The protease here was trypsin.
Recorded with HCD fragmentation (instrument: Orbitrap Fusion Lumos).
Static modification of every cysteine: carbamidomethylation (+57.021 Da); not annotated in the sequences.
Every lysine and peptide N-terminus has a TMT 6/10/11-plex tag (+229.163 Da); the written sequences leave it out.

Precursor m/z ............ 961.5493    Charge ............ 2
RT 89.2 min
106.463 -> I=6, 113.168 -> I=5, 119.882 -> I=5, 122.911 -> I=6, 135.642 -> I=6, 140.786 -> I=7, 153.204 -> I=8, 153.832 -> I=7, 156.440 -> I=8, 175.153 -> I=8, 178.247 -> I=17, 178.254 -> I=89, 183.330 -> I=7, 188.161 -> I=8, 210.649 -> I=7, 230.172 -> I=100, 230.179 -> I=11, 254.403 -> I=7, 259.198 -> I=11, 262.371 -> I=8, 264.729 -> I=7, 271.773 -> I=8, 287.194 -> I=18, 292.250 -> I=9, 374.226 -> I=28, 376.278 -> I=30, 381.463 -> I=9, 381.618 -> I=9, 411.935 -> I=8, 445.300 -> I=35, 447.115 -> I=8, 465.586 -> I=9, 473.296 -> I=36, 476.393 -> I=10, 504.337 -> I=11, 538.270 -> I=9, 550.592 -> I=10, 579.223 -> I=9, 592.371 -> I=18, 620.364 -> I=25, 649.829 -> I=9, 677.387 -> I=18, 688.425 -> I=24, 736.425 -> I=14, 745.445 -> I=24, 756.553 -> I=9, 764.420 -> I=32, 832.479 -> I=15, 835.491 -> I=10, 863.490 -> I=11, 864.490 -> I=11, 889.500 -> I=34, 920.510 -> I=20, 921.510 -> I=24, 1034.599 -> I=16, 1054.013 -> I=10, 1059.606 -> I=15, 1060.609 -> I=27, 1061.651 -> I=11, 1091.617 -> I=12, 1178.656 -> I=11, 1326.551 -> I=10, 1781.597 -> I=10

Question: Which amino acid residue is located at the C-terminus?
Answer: K, that is, lysine.

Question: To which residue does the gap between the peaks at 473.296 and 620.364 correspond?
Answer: The match is phenylalanine (F): gap 147.068, residue mass 147.068.

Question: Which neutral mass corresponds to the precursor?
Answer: 1921.084 Da, where the mass equals 2 times (m/z − 1.00728).

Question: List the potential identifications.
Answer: GSVFGSVGLGSGPSQK - 0.99

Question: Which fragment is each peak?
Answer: 230.172 whole tag, 259.198 a1, 287.194 b1, 374.226 b2, 376.278 y1, 445.300 a3, 473.296 b3, 504.337 y2, 592.371 a4, 620.364 b4, 677.387 b5, 688.425 y4, 736.425 a6, 745.445 y5, 764.420 b6, 832.479 y6, 835.491 a7, 863.490 b7, 864.490 b7 isotope, 889.500 y7, 920.510 b8, 1059.606 y9

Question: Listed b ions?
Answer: b1, b2, b3, b4, b5, b6, b7 and b8.

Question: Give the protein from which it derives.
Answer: tRNA 2-selenouridine synthase (Dhaf_3130, B8G092), residues 176 to 191.